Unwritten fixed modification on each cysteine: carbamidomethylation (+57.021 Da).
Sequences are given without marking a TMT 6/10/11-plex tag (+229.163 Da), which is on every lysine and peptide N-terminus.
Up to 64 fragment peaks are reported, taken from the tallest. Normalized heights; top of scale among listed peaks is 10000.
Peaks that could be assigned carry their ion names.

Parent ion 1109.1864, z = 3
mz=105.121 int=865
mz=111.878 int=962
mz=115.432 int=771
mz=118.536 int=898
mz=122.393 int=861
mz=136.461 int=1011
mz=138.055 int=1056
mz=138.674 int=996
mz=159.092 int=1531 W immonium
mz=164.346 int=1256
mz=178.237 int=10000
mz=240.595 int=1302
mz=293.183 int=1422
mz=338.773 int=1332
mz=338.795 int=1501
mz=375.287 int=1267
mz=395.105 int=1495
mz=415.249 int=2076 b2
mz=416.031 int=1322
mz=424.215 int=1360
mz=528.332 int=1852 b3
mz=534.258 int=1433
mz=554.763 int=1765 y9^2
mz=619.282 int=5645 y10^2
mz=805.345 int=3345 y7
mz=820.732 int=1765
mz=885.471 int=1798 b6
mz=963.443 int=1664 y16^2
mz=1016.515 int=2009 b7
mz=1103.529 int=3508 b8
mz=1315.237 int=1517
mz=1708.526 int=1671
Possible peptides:
1) GQLGNWMSPAEFQQAVDERFPGCMQGR - 90%
Formula: C140[13C]4H218N41[15N]O43S3; Precursor error: -1.7 ppm; Cleavages seen: 9 of 26; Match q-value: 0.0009; Protein match: phosphoenolpyruvate carboxykinase (GTP) (PCK2, A0ABI7ZXR9); Organism: Felis catus; Order not shown by the fragments: G1-Q2, G4-W6, P9-E11, F12-D17, R19-F20, P21-R27

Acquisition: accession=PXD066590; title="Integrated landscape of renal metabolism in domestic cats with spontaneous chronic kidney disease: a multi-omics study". The sample derives from Felis catus. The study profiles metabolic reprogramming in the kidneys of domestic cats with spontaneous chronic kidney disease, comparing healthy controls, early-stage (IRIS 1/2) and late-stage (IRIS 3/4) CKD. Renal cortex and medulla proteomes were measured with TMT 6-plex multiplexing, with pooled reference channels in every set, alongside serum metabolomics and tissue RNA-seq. Tissue bead-beaten in RIPA, spiked with beta-lactoglobulin, reduced, alkylated, acetone precipitated, trypsin/Lys-C digested, TMT 6-plex labelled, pooled, RP and SCX cleaned; nanoLC-MS/MS on Orbitrap Fusion Lumos, three injections per TMT set. Recorded for this sample: material: kidney medulla. Proteolysis was carried out with trypsin. The instrument was Orbitrap Fusion Lumos.